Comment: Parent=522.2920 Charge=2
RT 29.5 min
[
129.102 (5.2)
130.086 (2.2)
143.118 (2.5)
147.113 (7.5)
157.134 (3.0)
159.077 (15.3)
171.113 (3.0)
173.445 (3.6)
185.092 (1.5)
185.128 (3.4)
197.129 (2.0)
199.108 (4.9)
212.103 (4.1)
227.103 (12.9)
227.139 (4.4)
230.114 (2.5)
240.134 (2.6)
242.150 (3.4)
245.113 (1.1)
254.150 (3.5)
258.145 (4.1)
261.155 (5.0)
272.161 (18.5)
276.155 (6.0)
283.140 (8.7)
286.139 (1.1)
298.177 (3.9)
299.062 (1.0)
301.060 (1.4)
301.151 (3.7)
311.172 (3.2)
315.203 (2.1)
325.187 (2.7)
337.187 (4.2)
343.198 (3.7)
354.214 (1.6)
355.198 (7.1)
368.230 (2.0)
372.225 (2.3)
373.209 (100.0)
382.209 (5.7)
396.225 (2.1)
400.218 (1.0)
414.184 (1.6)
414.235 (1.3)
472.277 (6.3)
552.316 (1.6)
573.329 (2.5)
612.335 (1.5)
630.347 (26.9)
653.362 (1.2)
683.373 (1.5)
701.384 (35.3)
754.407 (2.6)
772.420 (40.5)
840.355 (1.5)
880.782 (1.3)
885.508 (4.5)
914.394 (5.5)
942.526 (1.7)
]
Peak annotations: y(1)-H2O 129.102, y(1)-NH3 130.086, internal GL-CO 143.118, y(1) 147.113, internal LA-CO 157.134, b(2) 159.077, internal GL 171.113, internal LA 185.128, internal VP 197.129, internal PE-CO 199.108, internal AGT-H2O 212.103, internal PE 227.103, internal AGT 230.114, internal GLA 242.150, b(3)-H2O 254.150, y(2)-H2O 258.145, b(3) 272.161, y(2) 276.155, internal TVP 298.177, internal AAGT 301.151, a(4) 315.203, b(4)-H2O 325.187, b(4) 343.198, y(3)-H2O 355.198, y(3) 373.209, b(5)-H2O 396.225, b(5) 414.235, y(4) 472.277, y(5) 573.329, y(6)-H2O 612.335, y(6) 630.347, b(8)-H2O 653.362, y(7)-H2O 683.373, y(7) 701.384, y(8)-H2O 754.407, y(8) 772.420, y(9) 885.508, y(10) 942.526
What it could be: {"TGLAAGTVPEK": 0.99}
Formula: C45H78N12O16; Matched intensity: 85%; Bonds covered: 10 of 10; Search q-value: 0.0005; Protein's organism: Homo sapiens; Measured neutral mass: 1042.569 Da; Order not fixed by the main ion series: none

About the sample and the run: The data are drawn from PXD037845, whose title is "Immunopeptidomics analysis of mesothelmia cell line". Sample origin: Homo sapiens. Enzyme: none (no digestion step). The measurements were made on Orbitrap Fusion.